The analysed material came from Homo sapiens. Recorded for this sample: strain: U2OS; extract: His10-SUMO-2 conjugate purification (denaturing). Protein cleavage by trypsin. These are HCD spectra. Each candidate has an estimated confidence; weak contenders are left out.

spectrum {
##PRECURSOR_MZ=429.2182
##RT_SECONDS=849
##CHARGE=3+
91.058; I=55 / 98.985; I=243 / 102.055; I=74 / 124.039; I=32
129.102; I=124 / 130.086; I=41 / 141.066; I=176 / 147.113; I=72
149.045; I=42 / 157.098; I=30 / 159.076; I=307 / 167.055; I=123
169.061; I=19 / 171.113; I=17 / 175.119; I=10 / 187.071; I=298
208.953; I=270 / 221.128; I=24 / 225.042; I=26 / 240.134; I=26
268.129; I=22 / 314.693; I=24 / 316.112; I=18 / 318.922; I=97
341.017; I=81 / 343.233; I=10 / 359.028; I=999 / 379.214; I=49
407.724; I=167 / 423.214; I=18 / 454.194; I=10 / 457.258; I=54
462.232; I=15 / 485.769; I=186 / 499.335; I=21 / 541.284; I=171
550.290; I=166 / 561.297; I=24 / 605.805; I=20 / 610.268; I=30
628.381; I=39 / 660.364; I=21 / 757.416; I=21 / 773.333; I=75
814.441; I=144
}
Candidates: {"GEEGVGEERPVK": "99%"}
PTMs: none
Monoisotopic mass: 1284.6310 Da
Precursor error: +1.4 ppm
Intensity explained: 46%
Backbone bonds with an ion: 9 of 11
Protein: Ankyrin repeat domain-containing protein SOWAHC (SOWAHC, Q53LP3)
Protein's organism: Homo sapiens
Observed mass: 1284.633 Da
Stretches of unproven order: G1-E2, P10-V11
Annotation:
102.055  E immonium
129.102  y1-H2O
130.086  y1-NH3
147.113  y1
157.098  int. GV
159.076  a2
169.061  b2-H2O
187.071  b2
314.693  y5^2
316.112  b3
343.233  y3
379.214  y6^2
407.724  y7^2
423.214  prec-H2O^3
454.194  b5-H2O
457.258  y8^2
485.769  y9^2
499.335  y4
541.284  y10-H2O^2
550.290  y10^2
605.805  y11-H2O^2
628.381  y5
757.416  y6
814.441  y7